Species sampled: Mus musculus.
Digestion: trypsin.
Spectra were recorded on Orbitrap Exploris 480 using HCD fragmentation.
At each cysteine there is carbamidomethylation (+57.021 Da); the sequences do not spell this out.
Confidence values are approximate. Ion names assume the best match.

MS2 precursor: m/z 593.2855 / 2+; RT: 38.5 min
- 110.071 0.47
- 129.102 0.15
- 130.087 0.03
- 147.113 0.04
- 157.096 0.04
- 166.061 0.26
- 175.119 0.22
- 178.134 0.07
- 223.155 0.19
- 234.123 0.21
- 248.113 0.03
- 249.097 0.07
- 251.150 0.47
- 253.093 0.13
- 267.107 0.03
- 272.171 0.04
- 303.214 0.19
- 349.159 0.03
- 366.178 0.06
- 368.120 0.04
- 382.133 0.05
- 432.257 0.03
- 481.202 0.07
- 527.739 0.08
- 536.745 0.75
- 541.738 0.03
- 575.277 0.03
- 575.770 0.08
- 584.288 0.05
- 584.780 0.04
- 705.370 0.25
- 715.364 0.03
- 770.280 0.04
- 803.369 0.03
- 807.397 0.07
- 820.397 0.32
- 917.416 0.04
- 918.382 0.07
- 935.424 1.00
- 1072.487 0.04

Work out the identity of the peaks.
110.071 → Imm-H
175.119 → y1
223.155 → a2
251.150 → b2
253.093 → int HD
303.214 → y2
366.178 → b3
368.120 → int HDD
432.257 → y3
481.202 → b4
527.739 → y8-H2O²⁺
536.745 → y8²⁺
584.288 → parent-H2O²⁺
705.370 → y5
803.369 → y6-NH3
820.397 → y6
917.416 → y7-H2O
935.424 → y7
1072.487 → y8

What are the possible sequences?
LHDDLCEKR
ID confidence: secure
Alternatives: none

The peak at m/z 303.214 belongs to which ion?
m/z 303.214 corresponds to y2, i.e. the last 2 residues (KR), charge 1+.

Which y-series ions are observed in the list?
y1, y2, y3, y5, y6, y7 and y8.

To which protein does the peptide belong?
Leucine-rich repeat-containing protein 47 (Lrrc47, Q505F5), residues 361 to 369.

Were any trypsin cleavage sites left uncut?
The enzyme failed to cut after K8, giving a count of 1.